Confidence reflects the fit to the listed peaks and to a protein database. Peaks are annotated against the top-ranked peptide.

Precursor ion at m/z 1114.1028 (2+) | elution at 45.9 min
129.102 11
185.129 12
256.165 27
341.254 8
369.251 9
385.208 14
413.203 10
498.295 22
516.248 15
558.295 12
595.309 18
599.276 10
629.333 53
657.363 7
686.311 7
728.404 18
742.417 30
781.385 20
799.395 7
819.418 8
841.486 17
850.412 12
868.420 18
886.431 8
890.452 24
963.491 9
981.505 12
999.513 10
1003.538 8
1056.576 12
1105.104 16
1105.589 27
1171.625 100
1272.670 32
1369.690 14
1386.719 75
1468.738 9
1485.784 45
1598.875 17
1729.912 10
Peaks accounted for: 819.418 y7, 890.452 y8, 1003.538 y9, 1171.625 y11, 1272.670 y12, 1386.719 y13, 1485.784 y14, 1598.875 y15, 1729.912 y16, 185.129 b2, 256.165 b3, 369.251 b4, 498.295 b5, 629.333 b6, 742.417 b7, 841.486 b8, 1056.576 b10, 129.102 y1-H2O, 1369.690 y13-NH3, 341.254 a4, 1105.104 prec-H2O²⁺, 1105.589 prec-NH3²⁺
Possible identities:
  ALAIEMLVNTPAIANCIREGK	99%
Modifications: none
Molecular formula: C96H167N27O29S2
Matched intensity: 73%
Backbone bonds with an ion: 12 of 20
Precursor neutral mass: 2226.191 Da
Residues whose order the peaks leave open: A1-L2, P11-A12, N15-K21

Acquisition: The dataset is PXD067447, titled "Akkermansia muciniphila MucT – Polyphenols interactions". The sample originates from Akkermansia muciniphila ATCC BAA-835. Sample details: strain: MucT (ATCC BAA-835); material: cells; medium: basal medium; treatment: vehicle control; time: 21 h. For digestion, trypsin was used. Precursors were fragmented using HCD; instrument: Orbitrap Exploris 480.